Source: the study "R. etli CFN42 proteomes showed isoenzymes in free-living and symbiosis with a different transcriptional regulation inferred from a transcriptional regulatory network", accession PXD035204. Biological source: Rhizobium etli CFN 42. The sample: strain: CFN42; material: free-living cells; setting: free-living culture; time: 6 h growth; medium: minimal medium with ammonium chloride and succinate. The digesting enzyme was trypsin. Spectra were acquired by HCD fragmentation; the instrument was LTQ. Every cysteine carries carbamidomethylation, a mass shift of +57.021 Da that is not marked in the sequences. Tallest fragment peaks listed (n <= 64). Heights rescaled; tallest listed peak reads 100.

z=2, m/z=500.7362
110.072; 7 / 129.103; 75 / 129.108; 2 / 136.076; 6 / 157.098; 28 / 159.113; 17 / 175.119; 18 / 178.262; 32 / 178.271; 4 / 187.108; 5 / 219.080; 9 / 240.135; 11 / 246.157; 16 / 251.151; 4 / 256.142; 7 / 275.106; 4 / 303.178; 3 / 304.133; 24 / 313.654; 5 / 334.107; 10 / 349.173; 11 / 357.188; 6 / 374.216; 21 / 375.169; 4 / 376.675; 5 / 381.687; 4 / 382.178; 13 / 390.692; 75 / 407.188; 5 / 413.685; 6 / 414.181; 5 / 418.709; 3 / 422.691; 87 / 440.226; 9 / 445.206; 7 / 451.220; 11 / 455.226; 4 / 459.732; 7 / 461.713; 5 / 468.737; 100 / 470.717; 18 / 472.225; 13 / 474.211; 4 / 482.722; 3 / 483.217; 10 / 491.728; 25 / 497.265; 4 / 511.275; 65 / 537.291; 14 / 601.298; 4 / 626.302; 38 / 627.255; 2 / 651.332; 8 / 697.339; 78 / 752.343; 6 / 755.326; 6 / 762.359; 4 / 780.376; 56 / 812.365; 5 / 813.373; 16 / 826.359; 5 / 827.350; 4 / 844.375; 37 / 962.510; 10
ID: GVM(ox)ADHQAR, probability 99%
Mods: oxidation on M3
Formula: C39H65N15O14S
Monoisotopic mass: 999.4556 Da
Precursor mass error: +2.2 ppm
Explained intensity: 78%
Bonds covered: 8 of 8
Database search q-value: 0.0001
Protein's organism: Rhizobium etli
Precursor neutral mass: 999.458 Da
Peaks accounted for:
110.07 Imm-H
129.10 a2
157.10 b2
175.12 y1
219.08 internal M(ox)A
240.14 b3-CH4SO
246.16 y2
256.14 y4 2+
304.13 b3
313.65 y5 2+
334.11 internal M(ox)AD
349.17 y6 2+
357.19 y3-NH3
374.22 y3
375.17 b4
390.69 y7-CH4SO 2+
413.69 b8 2+
414.18 y7-NH3 2+
422.69 y7 2+
440.23 y8-CH4SO 2+
468.74 parent-CH4SO 2+
472.23 y8 2+
491.73 parent-H2O 2+
511.28 y4
626.30 y5
627.26 b6
697.34 y6
762.36 b8-CH4SO
780.38 y7-CH4SO
826.36 b8
827.35 y7-NH3
844.38 y7